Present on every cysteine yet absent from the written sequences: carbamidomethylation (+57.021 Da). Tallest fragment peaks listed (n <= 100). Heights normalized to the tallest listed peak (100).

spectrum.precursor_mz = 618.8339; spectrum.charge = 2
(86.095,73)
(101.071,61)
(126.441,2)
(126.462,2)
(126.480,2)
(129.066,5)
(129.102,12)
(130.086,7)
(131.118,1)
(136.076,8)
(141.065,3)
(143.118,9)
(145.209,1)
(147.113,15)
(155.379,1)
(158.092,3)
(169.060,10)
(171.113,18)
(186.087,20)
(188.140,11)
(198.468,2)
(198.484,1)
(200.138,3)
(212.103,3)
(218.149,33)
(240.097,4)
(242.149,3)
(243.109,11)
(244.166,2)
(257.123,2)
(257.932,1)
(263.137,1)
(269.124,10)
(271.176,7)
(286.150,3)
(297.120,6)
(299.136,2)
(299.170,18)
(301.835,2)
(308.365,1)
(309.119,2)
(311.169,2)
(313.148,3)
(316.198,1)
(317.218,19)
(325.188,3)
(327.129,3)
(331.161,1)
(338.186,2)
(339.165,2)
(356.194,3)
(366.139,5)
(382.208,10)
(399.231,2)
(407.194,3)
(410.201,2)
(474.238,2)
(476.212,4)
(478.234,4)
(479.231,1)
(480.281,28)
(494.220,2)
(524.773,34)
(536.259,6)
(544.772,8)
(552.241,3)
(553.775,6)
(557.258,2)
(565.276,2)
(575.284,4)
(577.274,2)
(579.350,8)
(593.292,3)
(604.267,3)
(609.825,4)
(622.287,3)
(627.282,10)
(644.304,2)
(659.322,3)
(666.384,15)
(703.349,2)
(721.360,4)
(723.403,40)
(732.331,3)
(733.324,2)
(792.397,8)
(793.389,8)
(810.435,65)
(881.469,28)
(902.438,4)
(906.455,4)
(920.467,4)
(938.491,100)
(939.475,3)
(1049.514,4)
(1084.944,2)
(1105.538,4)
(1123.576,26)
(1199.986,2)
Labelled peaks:
* 147.113 = y1
* 218.149 = y2
* 317.218 = y3
* 480.281 = y4
* 579.350 = y5
* 666.384 = y6
* 723.403 = y7
* 810.435 = y8
* 881.469 = y9
* 938.491 = y10
* 1123.576 = y12
* 171.113 = b2
* 299.170 = b3
* 356.194 = b4
* 129.102 = y1-18
* 130.086 = y1-17
* 200.138 = y2-18
* 524.773 = y11-18^2
* 553.775 = y12-17^2
* 338.186 = b4-18
* 339.165 = b4-17
* 410.201 = b5-17
* 902.438 = b10-18
* 143.118 = a2
* 271.176 = a3
* 609.825 = parent-18^2
* 129.066 = internal GA
* 158.092 = internal GQ-28
* 186.087 = internal GQ
* 243.109 = internal GQG
* 257.123 = internal QGA
* 263.137 = internal VY
* 331.161 = internal SGSV
* 407.194 = internal GSVY
* 86.095 = Imm-L/I
* 101.071 = Imm-Q
* 136.076 = Imm-Y
Proposed sequence: IGQGASGSVYVAK 99%
Formula: C54H89N15O18; Theoretical neutral mass: 1235.6510 Da; Stretches of unproven order: none

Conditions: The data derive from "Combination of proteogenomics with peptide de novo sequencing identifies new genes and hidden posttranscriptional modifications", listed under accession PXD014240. Species: Sordaria macrospora. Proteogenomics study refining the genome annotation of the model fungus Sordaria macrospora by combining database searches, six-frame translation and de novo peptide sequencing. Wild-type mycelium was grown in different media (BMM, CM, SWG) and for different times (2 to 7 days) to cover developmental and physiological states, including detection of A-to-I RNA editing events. The sample: strain: R19027 (wild type); genotype: wild type; genome: PRJNA391581; material: mycelium; time: 7 days; medium: BMM liquid medium; method: trypsin digestion, pH 8. The protease here was trypsin.